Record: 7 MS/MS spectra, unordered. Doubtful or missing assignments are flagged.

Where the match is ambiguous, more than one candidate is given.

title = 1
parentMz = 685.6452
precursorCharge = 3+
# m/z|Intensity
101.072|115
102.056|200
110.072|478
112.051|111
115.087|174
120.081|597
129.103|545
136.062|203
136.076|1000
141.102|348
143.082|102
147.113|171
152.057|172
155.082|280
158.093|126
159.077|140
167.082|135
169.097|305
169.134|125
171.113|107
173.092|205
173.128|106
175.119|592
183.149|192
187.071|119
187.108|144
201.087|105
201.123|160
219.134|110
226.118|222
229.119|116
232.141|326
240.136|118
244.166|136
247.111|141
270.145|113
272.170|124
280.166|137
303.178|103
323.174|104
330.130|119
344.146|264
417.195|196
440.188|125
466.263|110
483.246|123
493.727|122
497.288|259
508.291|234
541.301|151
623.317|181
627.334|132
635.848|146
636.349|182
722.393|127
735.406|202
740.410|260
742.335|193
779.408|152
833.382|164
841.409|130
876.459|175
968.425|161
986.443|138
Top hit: EAAGPRSS[+79.9663]LDDPGVDIGYR (prob. 50%) or EAAGPRS[+79.9663]SLDDPGVDIGYR (prob. 40%)
These differ only in where the modification sits.
Precursor neutral mass: 2053.914 Da
Identified fragments for the leading candidate:
y1 175.119
y4 508.291
y5 623.317
y6 722.393
y7 779.408
y8 876.459
b2 201.087
y1-17 158.093
a1 102.056
a2 173.092
AGP internal 226.118
LDD internal 344.146
Imm-Y 136.076

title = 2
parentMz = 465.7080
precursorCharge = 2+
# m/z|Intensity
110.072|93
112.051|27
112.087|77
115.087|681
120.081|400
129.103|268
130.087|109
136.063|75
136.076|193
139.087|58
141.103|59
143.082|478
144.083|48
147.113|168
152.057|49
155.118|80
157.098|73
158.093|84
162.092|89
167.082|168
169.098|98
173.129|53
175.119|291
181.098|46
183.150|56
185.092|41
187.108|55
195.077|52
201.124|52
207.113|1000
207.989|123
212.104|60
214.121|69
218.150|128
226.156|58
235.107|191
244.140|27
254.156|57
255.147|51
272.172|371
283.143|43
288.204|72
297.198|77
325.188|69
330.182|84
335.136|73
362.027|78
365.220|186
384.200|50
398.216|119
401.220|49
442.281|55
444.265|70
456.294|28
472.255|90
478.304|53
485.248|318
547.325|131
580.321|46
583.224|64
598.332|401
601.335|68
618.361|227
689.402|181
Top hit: SFLSGS[+79.9663]PR (prob. 80%) or SFLS[+79.9663]GSPR (prob. 20%)
These differ only in where the modification sits.
Precursor neutral mass: 929.401 Da
Identified fragments for the leading candidate:
y1 175.119
y2 272.172
y5 583.224
b2 235.107
y1-17 158.093
y2-17 255.147
y4-98 398.216
y5-98 485.248
y6-98 598.332
b3-18 330.182
a2 207.113
Imm-R-17 112.087
Imm-F 120.081

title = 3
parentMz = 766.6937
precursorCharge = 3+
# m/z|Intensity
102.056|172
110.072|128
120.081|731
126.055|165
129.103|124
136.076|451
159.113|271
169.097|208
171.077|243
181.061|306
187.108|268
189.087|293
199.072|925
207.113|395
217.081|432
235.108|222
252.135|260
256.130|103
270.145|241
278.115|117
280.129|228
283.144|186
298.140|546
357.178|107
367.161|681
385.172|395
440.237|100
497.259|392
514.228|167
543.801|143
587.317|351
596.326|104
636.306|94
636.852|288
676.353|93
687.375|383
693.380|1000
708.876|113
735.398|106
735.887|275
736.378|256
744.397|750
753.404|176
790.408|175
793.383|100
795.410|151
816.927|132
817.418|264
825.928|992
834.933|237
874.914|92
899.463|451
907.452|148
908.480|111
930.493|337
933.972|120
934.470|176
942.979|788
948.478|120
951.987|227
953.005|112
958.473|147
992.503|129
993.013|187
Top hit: ESVSFYNTVSRPAS[+79.9663]PVGGHRA (prob. 98%)
Monoisotopic mass: 2297.0590 Da | Precursor neutral mass: 2297.059 Da
Identified fragments:
y4 440.237
y5 497.259
y6 596.326
y7 693.380
y12(2+) 636.306
y15(2+) 793.383
y16(2+) 874.914
b2 217.081
y7-17 676.353
y10-98 930.493
y11-98(2+) 543.801
y12-98(2+) 587.317
y13-98(2+) 636.852
y14-98(2+) 687.375
y15-98(2+) 744.397
y16-98(2+) 825.928
y17-98(2+) 899.463
y18-98(2+) 942.979
y19-98(2+) 992.503
b2-18 199.072
b3-18 298.140
b4-18 385.172
a1 102.056
a2 189.087
SV-28 internal 159.113
PA internal 169.097
SV internal 187.108
SF-28 internal 207.113
SF internal 235.108
YN internal 278.115
Imm-H 110.072
Imm-F 120.081
Imm-Y 136.076
y19-98(2+) isotope 993.013

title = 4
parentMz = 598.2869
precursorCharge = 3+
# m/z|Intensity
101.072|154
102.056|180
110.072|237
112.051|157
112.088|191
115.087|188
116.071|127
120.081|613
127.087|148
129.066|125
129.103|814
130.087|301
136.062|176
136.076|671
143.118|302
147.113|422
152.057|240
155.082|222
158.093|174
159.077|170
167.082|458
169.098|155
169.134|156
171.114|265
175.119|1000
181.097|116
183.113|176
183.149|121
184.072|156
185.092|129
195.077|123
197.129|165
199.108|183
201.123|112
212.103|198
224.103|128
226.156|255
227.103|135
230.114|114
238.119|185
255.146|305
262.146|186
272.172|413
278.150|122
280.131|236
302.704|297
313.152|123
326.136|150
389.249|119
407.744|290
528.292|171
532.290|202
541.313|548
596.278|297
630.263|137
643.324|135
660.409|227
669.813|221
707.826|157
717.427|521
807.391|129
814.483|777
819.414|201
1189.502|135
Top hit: [+42.0106]-ATT[+79.9663]PPTNSSPGGTITLR (prob. 35%) or [+42.0106]-ATTPPTNSS[+79.9663]PGGTITLR (prob. 30%) or [+42.0106]-AT[+79.9663]TPPTNSSPGGTITLR (prob. 10%) or [+42.0106]-ATTPPTNS[+79.9663]SPGGTITLR (prob. 10%)
These differ only in where the modification sits.
Precursor neutral mass: 1791.839 Da
Identified fragments for the leading candidate:
y1 175.119
y3 389.249
y6 660.409
y7 717.427
y8 814.483
y8(2+) 407.744
y1-17 158.093
Imm-R-17 112.088

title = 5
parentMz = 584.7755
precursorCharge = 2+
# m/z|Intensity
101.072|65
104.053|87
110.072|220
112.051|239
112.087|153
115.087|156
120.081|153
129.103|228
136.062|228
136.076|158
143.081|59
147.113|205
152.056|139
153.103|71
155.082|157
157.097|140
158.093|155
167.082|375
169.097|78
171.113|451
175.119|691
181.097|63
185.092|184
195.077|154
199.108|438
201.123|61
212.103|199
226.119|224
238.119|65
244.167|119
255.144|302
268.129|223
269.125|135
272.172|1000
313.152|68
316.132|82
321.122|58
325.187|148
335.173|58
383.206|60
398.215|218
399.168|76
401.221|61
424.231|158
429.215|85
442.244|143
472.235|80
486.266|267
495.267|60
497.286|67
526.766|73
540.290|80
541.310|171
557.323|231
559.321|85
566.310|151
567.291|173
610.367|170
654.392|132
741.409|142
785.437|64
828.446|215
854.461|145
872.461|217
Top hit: TPSMLVTS[+79.9663]PR (prob. 90%) or TPSMLVT[+79.9663]SPR (prob. 5%)
These differ only in where the modification sits.
Monoisotopic mass: 1167.5359 Da | Precursor neutral mass: 1167.536 Da
Identified fragments for the leading candidate:
y1 175.119
y2 272.172
b2 199.108
y1-17 158.093
y2-17 255.144
y4-98 442.244
y5-98 541.310
y6-98 654.392
y7-98 785.437
y8-98 872.461
b2-18 181.097
b3-18 268.129
b4-18 399.168
a2 171.113
PSM internal 316.132
PSML internal 429.215
Imm-M 104.053
Imm-R-17 112.087

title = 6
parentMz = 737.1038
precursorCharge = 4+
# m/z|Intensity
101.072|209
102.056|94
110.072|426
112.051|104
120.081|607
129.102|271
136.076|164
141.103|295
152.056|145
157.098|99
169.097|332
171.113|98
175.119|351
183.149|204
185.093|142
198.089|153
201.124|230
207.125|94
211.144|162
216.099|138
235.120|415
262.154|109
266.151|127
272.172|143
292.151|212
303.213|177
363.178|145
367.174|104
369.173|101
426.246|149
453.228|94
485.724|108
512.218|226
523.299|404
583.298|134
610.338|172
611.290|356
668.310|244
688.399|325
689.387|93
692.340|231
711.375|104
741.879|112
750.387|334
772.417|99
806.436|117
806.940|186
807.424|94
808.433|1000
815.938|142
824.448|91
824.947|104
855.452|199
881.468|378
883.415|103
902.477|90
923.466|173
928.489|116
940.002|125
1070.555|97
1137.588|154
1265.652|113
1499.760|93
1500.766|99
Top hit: GRDNS[+79.9663]VGSQSPAPLPHQTLDPTSPPGPR (prob. 95%)
Monoisotopic mass: 2944.3829 Da | Precursor neutral mass: 2944.386 Da
Identified fragments:
y1 175.119
y2 272.172
y4 426.246
y5 523.299
y5(2+) 262.154
y6 610.338
y7 711.375
y8 808.433
y9 923.466
y11 1137.588
y12 1265.652
y14 1499.760
y14(2+) 750.387
y16(2+) 855.452
y9-18(2+) 453.228
y14-17(2+) 741.879
b5-98 512.218
b6-98 611.290
b7-98 668.310
b10-98(2+) 485.724
VG-28 internal 129.102
PA-28 internal 141.103
VG internal 157.098
PA internal 169.097
PL-28 internal 183.149
SP internal 185.093
SQ-18 internal 198.089
PH-28 internal 207.125
PL internal 211.144
SQ internal 216.099
PH internal 235.120
PAP internal 266.151
PHQ internal 363.178
HQT internal 367.174
PHQTLD internal 692.340
Imm-Q 101.072
Imm-H 110.072
y14 isotope 1500.766

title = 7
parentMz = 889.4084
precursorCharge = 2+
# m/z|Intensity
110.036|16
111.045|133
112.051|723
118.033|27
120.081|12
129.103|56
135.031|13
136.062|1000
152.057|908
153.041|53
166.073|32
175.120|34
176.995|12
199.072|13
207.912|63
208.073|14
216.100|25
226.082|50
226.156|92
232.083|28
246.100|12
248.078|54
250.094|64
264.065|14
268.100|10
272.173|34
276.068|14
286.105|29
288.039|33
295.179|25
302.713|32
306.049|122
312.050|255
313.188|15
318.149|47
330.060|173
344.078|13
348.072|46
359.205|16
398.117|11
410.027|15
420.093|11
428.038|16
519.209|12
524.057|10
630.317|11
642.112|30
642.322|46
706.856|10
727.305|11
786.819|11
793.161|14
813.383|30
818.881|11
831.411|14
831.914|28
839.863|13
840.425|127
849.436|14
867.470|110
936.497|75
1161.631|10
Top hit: [+42.0106]-SSSQSPKS[+79.9663]PKGPESPR (prob. 90%)
Monoisotopic mass: 1776.8044 Da | Precursor neutral mass: 1776.802 Da
Identified fragments:
y1 175.120
y2 272.173
y3 359.205
y6 642.322
y8 867.470
y11(2+) 630.317
b5 519.209
y9-98 936.497
y11-98 1161.631
b2-18 199.072
b3-18 286.105
b8-98 813.383
precursor-98(2+) 840.425

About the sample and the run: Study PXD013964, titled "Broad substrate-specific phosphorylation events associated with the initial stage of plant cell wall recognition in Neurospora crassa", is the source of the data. Taxonomy: Neurospora crassa. The peptides come from proteins digested with trypsin. The measurements were made on Q Exactive.